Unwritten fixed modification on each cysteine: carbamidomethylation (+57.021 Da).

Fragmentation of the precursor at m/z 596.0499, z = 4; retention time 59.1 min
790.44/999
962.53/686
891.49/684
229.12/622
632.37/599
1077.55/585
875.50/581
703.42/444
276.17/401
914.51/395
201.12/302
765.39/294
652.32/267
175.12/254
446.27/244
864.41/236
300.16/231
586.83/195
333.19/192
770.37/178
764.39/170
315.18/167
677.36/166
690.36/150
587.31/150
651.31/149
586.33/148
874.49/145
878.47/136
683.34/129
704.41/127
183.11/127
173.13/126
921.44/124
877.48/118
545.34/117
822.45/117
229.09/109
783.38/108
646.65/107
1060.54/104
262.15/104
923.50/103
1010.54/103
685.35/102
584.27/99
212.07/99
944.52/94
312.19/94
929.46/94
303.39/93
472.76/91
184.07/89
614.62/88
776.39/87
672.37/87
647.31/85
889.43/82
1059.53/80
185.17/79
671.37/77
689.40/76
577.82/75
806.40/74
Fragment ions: 175.12: y1 +R; 822.45: y7; 923.50: y8 +T; 864.41: y14++; 921.44: y15++ +N; 614.62: y15+++; 652.32: y16+++ +I; 685.35: y17+++ +V; 229.09: b2 +NN; 1060.54: b9; 212.07: b2-NH3
Sequence: NNVVINYKDM[Oxidation]NHTNSYGIIR
Match confidence: 0.90
Modified residues: oxidation on M10
Theoretical neutral mass: 2380.1594 Da
Mass error: +4.7 ppm
Matched intensity: 12%
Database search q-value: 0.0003

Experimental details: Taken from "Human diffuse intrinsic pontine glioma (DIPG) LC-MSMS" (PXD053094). Sample from Homo sapiens. Sample conditions: material: anti-Flag immunoprecipitate from whole-cell lysate; extract: Flag affinity pull-down, SDS-PAGE gel bands. The protease here was trypsin. Instrument: Q Exactive HF; fragmentation: HCD.